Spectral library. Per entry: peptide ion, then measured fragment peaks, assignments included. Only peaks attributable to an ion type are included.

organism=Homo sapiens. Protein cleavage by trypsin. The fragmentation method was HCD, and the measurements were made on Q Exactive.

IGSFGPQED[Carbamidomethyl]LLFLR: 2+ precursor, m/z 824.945
(120.0815;32) (immonium F)
(171.1146;16) (b2)
(175.1202;22) (y1)
(226.1200;12) (internal PQ)
(240.1364;13) (b3-H2O)
(258.1465;25) (b3)
(283.1421;6) (internal GPQ)
(288.2048;14) (y2)
(349.1527;6) (internal GSFG)
(355.1656;5) (internal PQE)
(435.2748;26) (y3)
(548.3593;15) (y4)
(585.8184;19) (y9-NH3++)
(594.3314;47) (y9++)
(614.3270;6) (y10-NH3++)
(622.8421;17) (y10++)
(661.4435;8) (y5)
(696.3772;14) (y11++)
(833.4914;40) (y6)
(962.5358;42) (y7)
(1073.5797;7) (y8-NH3)
(1187.6489;89) (y9)
(1244.6707;100) (y10)
(1391.7291;12) (y11)
(1535.7983;10) (y13)
Certainty: 85%